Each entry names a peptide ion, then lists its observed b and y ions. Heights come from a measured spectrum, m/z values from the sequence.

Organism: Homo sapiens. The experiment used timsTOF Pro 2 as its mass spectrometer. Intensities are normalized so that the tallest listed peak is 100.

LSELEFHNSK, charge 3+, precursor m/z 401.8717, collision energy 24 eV
330.166 100 b3
348.188 75 y3
437.725 71 y7++
485.247 38 y4
502.246 70 y8++
545.762 73 y9++
632.315 26 y5
761.358 52 y6
856.420 56 b7
874.442 22 y7

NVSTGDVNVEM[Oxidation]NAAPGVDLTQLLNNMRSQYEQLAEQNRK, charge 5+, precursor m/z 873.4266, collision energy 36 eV
214.119 46 b2
545.315 20 y4
574.247 47 b6
639.826 89 y10++
673.315 100 b7
745.395 62 y6
858.479 86 y7
886.427 51 b9
1015.469 31 b10
1162.505 72 b11
1232.622 52 y20++
1276.547 33 b12

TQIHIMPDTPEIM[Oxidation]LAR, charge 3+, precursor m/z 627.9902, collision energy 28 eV
343.198 32 b3
423.231 78 y7++
468.734 52 b8++
473.755 64 y8++
480.257 40 b4
506.276 7 y4
519.258 46 b9++
579.795 48 y10++
593.341 49 b5
619.360 14 y5
724.381 43 b6
748.402 35 y6
762.365 76 b13++
821.434 30 b7
845.455 100 y7
936.461 23 b8
1037.508 34 b9
1061.530 31 y9
1158.582 21 y10
1289.623 15 y11

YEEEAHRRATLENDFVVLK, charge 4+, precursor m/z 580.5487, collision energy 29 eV
293.113 68 b2
359.265 69 y3
458.334 35 y4
605.402 55 y5
622.294 50 b10++
720.429 22 y6
743.358 100 b12++
800.379 73 b13++
857.893 82 b14++
931.427 61 b15++

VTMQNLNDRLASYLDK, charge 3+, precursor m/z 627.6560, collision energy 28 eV
262.140 5 y2
332.164 6 b3
375.224 3 y3
460.222 4 b4
483.274 4 y8++
536.764 7 b9++
538.287 6 y4
540.788 5 y9++
574.265 6 b5
593.306 7 b10++
597.809 12 y10++
625.319 6 y5
654.351 12 y11++
672.340 5 b12++
687.349 3 b6
696.356 8 y6
711.373 40 y12++
753.872 4 b13++
775.402 64 y13++
809.440 2 y7
840.922 100 y14++
867.928 4 b15++
891.446 62 y15++
916.419 2 b8
965.541 3 y8
1080.568 2 y9
1194.611 3 y10
1307.695 2 y11
1421.738 1 y12

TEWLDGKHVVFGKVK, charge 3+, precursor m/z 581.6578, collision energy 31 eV
231.098 16 b2
246.181 7 y2
417.177 8 b3
431.298 12 y4
457.285 18 y8++
521.332 12 y9++
530.261 15 b4
533.769 18 b9++
549.843 38 y10++
578.366 16 y5
607.356 100 y11++
645.288 12 b5
663.898 89 y12++
677.434 33 y6
756.938 35 y13++
776.503 14 y7
821.459 13 y14++
913.562 12 y8
967.463 10 b8
1041.657 9 y9
1098.678 14 y10
1213.705 10 y11
1326.789 14 y12

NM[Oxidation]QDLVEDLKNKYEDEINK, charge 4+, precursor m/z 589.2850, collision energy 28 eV
505.171 69 b4
576.780 100 y9++
618.255 43 b5
717.324 30 b6
747.352 75 y6
819.404 95 y13++
910.415 63 y7
961.393 57 b8
1038.510 34 y8
1074.477 37 b9
1152.553 54 y9